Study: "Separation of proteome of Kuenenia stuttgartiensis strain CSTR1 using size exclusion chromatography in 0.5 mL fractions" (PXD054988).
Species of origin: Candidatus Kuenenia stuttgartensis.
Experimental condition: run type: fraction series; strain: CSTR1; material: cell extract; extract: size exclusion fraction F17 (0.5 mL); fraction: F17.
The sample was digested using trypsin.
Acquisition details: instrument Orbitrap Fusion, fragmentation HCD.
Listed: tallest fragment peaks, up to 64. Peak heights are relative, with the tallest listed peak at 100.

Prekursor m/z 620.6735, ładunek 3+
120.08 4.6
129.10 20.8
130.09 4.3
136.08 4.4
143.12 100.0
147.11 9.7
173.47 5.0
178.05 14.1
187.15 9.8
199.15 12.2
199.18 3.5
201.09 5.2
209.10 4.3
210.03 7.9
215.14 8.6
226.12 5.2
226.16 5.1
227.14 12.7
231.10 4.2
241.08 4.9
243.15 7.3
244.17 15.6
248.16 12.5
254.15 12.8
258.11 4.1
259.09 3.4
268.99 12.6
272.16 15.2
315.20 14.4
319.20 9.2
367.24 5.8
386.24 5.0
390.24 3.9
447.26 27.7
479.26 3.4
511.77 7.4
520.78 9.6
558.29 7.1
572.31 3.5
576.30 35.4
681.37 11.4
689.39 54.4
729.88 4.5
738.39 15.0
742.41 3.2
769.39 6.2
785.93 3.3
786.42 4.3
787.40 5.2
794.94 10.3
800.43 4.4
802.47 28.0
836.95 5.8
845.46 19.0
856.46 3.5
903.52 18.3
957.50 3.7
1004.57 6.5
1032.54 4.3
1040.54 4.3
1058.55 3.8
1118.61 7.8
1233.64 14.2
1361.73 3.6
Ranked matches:
- (cam)-ITINKDNTTIIEGAATK	favoured, 80%
Neutral mass: 1858.999 Da
Fragment ions: 129.10 -> y1-H2O; 130.09 -> y1-NH3; 143.12 -> a1; 147.11 -> y1; 187.15 -> int. TI-CO; 215.14 -> int. TI; 243.15 -> int. NK; 244.17 -> a2; 248.16 -> y2; 254.15 -> b2-H2O; 258.11 -> int. EGA; 272.16 -> b2; 319.20 -> y3; 367.24 -> b3-H2O; 390.24 -> y4; 447.26 -> y5; 479.26 -> b8²⁺; 520.78 -> b9-H2O²⁺; 558.29 -> y6-H2O; 576.30 -> y6; 681.37 -> y13²⁺; 689.39 -> y7; 729.88 -> y14-NH3²⁺; 738.39 -> y14²⁺; 742.41 -> b6; 785.93 -> y15-H2O²⁺; 786.42 -> y15-NH3²⁺; 794.94 -> y15²⁺; 802.47 -> y8; 836.95 -> y16-NH3²⁺; 845.46 -> y16²⁺; 856.46 -> b7; 903.52 -> y9; 957.50 -> b8; 1004.57 -> y10; 1040.54 -> b9-H2O; 1058.55 -> b9; 1118.61 -> y11; 1233.64 -> y12; 1361.73 -> y13